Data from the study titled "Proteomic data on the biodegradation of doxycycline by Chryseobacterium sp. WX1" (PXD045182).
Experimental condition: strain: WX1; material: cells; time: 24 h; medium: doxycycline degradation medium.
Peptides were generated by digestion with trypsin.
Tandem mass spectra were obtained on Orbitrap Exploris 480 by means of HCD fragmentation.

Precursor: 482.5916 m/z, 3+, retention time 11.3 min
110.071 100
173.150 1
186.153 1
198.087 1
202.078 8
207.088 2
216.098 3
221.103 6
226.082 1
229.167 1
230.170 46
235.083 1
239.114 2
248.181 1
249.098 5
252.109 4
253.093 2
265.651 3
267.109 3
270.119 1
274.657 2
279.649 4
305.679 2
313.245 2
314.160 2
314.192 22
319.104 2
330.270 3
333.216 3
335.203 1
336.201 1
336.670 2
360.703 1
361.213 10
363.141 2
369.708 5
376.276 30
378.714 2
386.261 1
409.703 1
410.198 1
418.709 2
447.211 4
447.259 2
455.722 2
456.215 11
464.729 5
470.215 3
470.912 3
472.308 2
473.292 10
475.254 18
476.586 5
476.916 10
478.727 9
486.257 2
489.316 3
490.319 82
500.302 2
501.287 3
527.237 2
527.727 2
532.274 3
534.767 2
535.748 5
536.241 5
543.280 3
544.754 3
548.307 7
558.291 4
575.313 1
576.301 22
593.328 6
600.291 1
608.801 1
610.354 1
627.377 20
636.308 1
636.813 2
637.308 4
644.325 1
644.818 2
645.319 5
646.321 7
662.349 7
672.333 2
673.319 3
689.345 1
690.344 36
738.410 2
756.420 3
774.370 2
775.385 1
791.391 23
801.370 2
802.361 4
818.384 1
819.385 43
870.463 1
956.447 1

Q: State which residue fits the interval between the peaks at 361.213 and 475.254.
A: Peak-to-peak difference 114.041; matches asparagine (N), residue mass 114.043.

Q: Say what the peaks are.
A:
ion	m/z
imm(H)	110.071
internal NT-H2O	198.087
internal NT	216.098
intact tag	230.170
internal EH-CO	239.114
internal EH-H2O	249.098
internal HN	252.109
internal EH	267.109
y3-NH3²⁺	305.679
y3²⁺	314.192
a1	333.216
b1	361.213
y4-H2O²⁺	369.708
y1	376.276
y4²⁺	378.714
a2	447.259
b6-NH3²⁺	470.215
y2-H2O	472.308
y2-NH3	473.292
b2	475.254
prec-H2O³⁺	476.586
prec-NH3³⁺	476.916
b6²⁺	478.727
y6²⁺	486.257
y2	490.319
b7-NH3²⁺	527.237
y7-NH3²⁺	534.767
b7²⁺	535.748
y7²⁺	543.280
a3	548.307
b3-H2O	558.291
b3	576.301
y3-NH3	610.354
y3	627.377
a4	662.349
b4-H2O	672.333
b4-NH3	673.319
b4	690.344
y4-H2O	738.410
y4	756.420
a5	791.391
b5-H2O	801.370
b5-NH3	802.361
b5	819.385
y5	870.463
b6	956.447

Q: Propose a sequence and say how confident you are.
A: {"(tmt)-MNTNEHNK(tmt)": "firm"}

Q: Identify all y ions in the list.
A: y1, y2, y3, y4, y5, y6 and y7.

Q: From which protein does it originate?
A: Catalase (EU348_10760, A0A411DMR4, Chryseobacterium indologenes), residues 3 to 10.

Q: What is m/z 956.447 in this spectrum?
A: Peak at m/z 956.447, assigned b6: the first 6 residues (MNTNEH), charge 1+.